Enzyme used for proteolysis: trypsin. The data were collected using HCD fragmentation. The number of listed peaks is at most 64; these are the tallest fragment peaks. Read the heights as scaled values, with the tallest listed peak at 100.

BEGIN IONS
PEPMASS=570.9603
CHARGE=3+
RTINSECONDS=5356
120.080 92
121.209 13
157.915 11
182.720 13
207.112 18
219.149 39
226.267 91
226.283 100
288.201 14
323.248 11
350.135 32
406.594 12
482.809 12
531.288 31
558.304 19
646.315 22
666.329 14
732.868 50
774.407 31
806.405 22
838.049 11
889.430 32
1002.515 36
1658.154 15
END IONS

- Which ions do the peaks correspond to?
  y_2 +IR (288.201) | y_5 +GGE (531.288) | y_6 +D (646.315) | y_7 +K (774.407) | y_8 +D (889.430) | y_9 +L (1002.515) | y_10++ +L (558.304) | y_13++ +SFD (732.868) | y_14++ +F (806.405) | a_2 (219.149) | internal SFD (350.135) | imm F (120.080)

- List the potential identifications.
  VFSFDLLDKDGGEIR
ID confidence: almost certain

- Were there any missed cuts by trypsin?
  Yes, 1; the enzyme did not cut after K9.